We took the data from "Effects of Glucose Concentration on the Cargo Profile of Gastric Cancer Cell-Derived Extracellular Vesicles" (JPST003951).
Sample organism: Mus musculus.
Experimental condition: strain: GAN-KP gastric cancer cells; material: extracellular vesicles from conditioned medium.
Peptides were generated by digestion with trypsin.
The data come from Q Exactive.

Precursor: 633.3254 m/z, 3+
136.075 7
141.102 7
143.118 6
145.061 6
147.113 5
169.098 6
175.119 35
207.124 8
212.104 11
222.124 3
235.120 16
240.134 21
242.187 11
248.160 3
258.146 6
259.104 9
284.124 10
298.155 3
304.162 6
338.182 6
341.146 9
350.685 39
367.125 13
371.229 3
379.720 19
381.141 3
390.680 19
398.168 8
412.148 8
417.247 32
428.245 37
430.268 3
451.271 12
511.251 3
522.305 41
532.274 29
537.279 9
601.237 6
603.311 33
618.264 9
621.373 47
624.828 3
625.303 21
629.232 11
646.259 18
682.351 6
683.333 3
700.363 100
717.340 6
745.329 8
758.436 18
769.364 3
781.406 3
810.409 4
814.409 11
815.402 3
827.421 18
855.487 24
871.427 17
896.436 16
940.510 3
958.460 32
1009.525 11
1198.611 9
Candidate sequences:
1. LKTSPNEGLSGNPADLER, probability 0.99
Theoretical neutral mass: 1896.9541 Da
Explained intensity: 55%
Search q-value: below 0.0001
Protein: Plasma membrane calcium-transporting ATPase 1 (Atp2b1, G5E829)
Order not fixed by the main ion series: L1-K2, T3-S4, P5-G8
Fragment assignments:
  175.119 y1
  304.162 y2
  417.247 y3
  532.274 y4
  603.311 y5
  700.363 y6
  350.685 y6^2+
  814.409 y7
  871.427 y8
  958.460 y9
  242.187 b2
  430.268 b4
  827.421 b8
  940.510 b9
  1198.611 b12
  682.351 y6-H2O
  683.333 y6-NH3
  769.364 y15-H2O^2+
  207.124 b4-NH3^2+
  1009.525 b10-H2O
  141.102 internal PA-CO
  145.061 internal SG
  169.098 internal PA
  212.104 internal PN
  240.134 internal GLS-H2O
  258.146 internal GLS
  259.104 internal SGN
  284.124 internal PAD
  341.146 internal PNE
  398.168 internal PNEG
  511.251 internal PNEGL